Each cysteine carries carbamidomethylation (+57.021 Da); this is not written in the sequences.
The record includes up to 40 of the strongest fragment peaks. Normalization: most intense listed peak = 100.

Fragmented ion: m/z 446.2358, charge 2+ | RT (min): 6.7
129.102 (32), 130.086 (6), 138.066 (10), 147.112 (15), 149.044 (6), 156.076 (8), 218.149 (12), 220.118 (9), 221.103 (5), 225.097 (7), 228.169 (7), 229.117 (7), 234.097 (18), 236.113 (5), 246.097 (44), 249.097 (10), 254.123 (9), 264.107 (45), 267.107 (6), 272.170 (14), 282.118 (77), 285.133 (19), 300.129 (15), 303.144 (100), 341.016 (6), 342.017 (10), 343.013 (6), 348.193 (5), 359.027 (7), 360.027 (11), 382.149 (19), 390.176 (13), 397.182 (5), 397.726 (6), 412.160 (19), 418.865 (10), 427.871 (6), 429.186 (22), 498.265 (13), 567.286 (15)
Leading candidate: EHIDHIK
Certainty: 0.80
Measured neutral mass: 890.457 Da
Labelled peaks: 147.112 y1, 267.107 b2, 129.102 y1-H2O, 130.086 y1-NH3, 249.097 b2-H2O

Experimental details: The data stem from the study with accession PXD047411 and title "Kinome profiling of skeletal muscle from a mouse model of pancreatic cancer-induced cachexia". Source organism: Mus musculus. The sample: strain: C57BL/6J; material: quadriceps muscle; extract: multiplexed kinase inhibitor bead enrichment. Enzymatic digestion was performed using trypsin. Spectra from Q Exactive HF, fragmentation method HCD.